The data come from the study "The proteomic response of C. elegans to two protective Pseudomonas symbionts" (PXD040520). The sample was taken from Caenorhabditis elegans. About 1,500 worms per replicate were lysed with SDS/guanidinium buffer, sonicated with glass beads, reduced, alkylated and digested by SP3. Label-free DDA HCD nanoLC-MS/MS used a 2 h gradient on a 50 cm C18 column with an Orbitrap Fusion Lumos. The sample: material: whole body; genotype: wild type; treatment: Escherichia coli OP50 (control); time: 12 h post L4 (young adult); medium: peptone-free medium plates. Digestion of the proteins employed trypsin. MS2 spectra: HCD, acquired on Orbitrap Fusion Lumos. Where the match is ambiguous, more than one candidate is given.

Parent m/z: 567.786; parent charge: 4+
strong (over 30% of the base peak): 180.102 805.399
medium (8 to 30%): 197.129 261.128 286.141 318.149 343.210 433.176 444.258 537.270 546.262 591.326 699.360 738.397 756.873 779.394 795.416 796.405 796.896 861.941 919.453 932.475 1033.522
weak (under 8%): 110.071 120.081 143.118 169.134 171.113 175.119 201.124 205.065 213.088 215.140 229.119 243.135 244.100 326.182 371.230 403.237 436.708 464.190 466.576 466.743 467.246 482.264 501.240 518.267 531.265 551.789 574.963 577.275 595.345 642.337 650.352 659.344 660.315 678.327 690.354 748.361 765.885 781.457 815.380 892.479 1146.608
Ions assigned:
- y1+, 175.119
- y3+, 343.210
- y4+, 444.258
- y5+, 591.326
- y6+, 738.397
- y7+, 795.416
- y8+, 932.475
- y8++, 466.743
- y9+, 1033.522
- y10+, 1146.608
- y11++, 642.337
- y13++, 699.360
- y13+++, 466.576
- y14++, 756.873
- y15++, 805.399
- y15+++, 537.270
- y16++, 861.941
- y16+++, 574.963
- y17++, 919.453
- b2+, 261.128
- b3+, 318.149
- b5+, 546.262
- b6+, 659.344
- y3-NH3+, 326.182
- y13-H2O++, 690.354
- y14-NH3++, 748.361
- b2-CH4SO+, 197.129
- b5-CH4SO+, 482.264
- b6-CH4SO+, 595.345
- a5+, 518.267
- parent-CH4SO++++, 551.789
- int. GL-CO, 143.118
- int. GL, 171.113
- int. LD-CO, 201.124
- int. M(+15.99)G, 205.065
- int. PD, 213.088
- int. LT, 215.140
- int. LD, 229.119
- int. GLD, 286.141
- int. M(+15.99)GLD, 433.176
- int. PDGGH, 464.190
- int. PDGGHL, 577.275
- imm. H, 110.071
- imm. F, 120.081
- y8++ M+1, 467.246
Best hit: IM(+15.99)GLDLPDGGHLTHGFFTPAR [99%]
Share of listed intensity explained: 79%
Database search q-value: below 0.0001
Neutral mass: 2267.115 Da